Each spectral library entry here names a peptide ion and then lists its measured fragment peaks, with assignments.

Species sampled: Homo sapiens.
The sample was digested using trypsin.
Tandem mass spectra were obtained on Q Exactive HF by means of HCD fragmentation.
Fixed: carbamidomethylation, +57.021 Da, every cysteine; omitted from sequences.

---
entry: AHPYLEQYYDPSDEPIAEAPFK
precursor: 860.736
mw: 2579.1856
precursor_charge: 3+
masses: [120.081,124.951,129.102,136.075,147.112,156.076,157.097,159.092,161.128,175.107,175.118,178.416,181.108,183.149,185.092,187.090,203.102,209.103,211.143,233.127,239.127,242.113,260.123,279.097,282.108,294.180,299.137,300.118,315.130,319.161,329.145,347.155,356.175,374.207,384.151,391.233,398.166,401.164,402.163,406.192,408.127,411.223,415.145,416.177,429.159,434.186,436.747,462.270,469.217,482.259,503.247,539.317,551.245,562.780,565.226,569.255,579.239,582.302,586.238,591.313,597.251,631.307,650.823,651.325,662.348,711.344,714.297,728.372,775.434,781.336,794.369,827.379,839.404,851.896,852.394,862.406,872.484,897.418,940.463,1001.532,1002.453,1027.496,1072.467,1109.500,1116.557,1124.548,1138.563,1145.015,1165.520,1203.585,1280.562,1287.610,1300.637,1374.642,1415.661,1461.673,1518.695,1587.717,1588.713,1605.726]
heights: [32,42,36,547,46,28,41,35,38,162,32,33,27,42,61,44,146,122,42,29,30,28,86,42,37,45,33,106,29,29,36,213,31,36,34,174,65,27,27,30,28,32,35,343,95,261,77,124,47,28,72,29,47,32,29,131,287,64,90,49,167,70,65,66,82,117,116,33,40,32,43,115,173,38,50,178,261,43,65,36,110,67,91,86,50,999,228,27,36,53,92,148,143,88,38,54,139,38,42,682]
ann: ["imm. F",null,"y1-H2O","imm. Y","y1",null,null,null,null,null,null,null,"a2",null,null,null,null,"b2",null,null,null,null,null,null,"int. DPS-H2O","y2",null,"int. DPS",null,null,null,null,"b6++","y3-NH3",null,"y3",null,null,null,null,null,"int. EPIA","int. DPSD",null,"int. PSDE",null,"y8++","y4","b4","int. PIAEA","int. PYLE",null,null,null,null,null,null,"b5",null,"y5",null,"int. PYLEQ","y12++","y12++ M+1","y6","b6",null,null,"y7","b13-H2O++","int. PYLEQY",null,"b7",null,null,null,"y8",null,null,"y9",null,null,null,null,"y10",null,null,null,"b9","y11","b10",null,"y12",null,"y13",null,null,null,null,null]
Confidence in the match: 0.99

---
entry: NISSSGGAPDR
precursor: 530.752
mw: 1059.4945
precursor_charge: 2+
masses: [120.080,129.102,130.086,136.075,141.054,141.102,155.070,155.118,156.076,157.108,159.065,175.118,175.128,183.112,187.070,200.139,201.033,201.075,210.025,211.107,215.022,219.043,228.133,229.001,232.140,233.032,237.134,243.043,247.011,255.043,257.032,259.036,261.054,263.068,269.031,271.065,272.067,273.004,273.054,275.043,277.049,286.186,287.043,291.065,303.212,310.048,313.086,315.064,327.101,328.060,331.032,331.104,341.040,341.080,353.080,354.085,355.000,355.047,355.068,355.095,369.076,370.034,371.038,371.088,372.049,372.091,373.076,373.110,379.149,391.083,400.228,409.165,409.214,415.090,424.112,433.066,433.102,442.123,444.145,449.099,458.165,458.235,466.678,467.109,467.222,492.178,492.673,494.050,501.184,506.233,513.086,513.312,513.684,514.171,522.195,572.276,620.277,659.306,746.343,833.371]
heights: [41,80,50,71,41,40,56,49,58,33,43,565,47,94,45,414,43,86,40,34,110,210,86,39,34,55,36,121,33,167,123,121,101,33,39,45,49,46,587,41,53,108,44,54,73,62,42,38,65,44,35,80,39,75,70,137,102,38,367,382,43,33,49,51,38,83,999,56,73,33,90,157,36,36,32,40,53,35,41,47,68,85,46,52,57,114,56,51,66,43,40,161,54,46,236,83,41,62,81,427]
ann: [null,null,null,null,null,null,null,null,null,"y1-H2O",null,"y1",null,null,null,"a2",null,null,null,"b2-NH3",null,null,"b2",null,null,null,null,null,null,null,null,null,null,null,null,null,null,null,null,null,null,null,null,null,null,null,null,null,null,null,null,null,null,null,null,null,null,null,null,null,null,null,null,null,null,null,null,null,null,null,null,null,null,null,null,null,null,null,null,null,null,"y4",null,null,null,null,null,null,null,null,null,null,null,null,null,"y6",null,"y7","y8","y9"]
Confidence in the match: 0.99